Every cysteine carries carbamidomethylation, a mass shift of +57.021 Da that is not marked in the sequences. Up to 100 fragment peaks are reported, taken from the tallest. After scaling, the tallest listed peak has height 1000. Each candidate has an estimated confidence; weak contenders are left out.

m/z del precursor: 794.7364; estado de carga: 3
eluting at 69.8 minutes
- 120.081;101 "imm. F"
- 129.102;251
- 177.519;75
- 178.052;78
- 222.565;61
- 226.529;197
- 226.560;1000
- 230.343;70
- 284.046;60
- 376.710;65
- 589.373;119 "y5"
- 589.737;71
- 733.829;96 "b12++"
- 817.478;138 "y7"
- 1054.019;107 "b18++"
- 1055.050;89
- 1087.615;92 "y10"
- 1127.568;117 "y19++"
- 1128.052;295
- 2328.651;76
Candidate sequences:
1. KFEAEREEFEGNVDIVLTTR, probability 0.90
Mods: none
Elemental formula: C104H164N28O36
Bonds covered: 6 of 19
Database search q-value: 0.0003
Measured neutral mass: 2381.187 Da
Order taken from the database: F2-E10, G11-N12, D14-I15, V16-T18, T19-R20

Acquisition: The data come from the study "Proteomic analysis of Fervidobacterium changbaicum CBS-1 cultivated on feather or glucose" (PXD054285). Source species: Fervidobacterium changbaicum. Recorded for this sample: strain: CBS-1; genome: CP026721. Digestion was done with trypsin. Spectra were acquired on Orbitrap Exploris 480.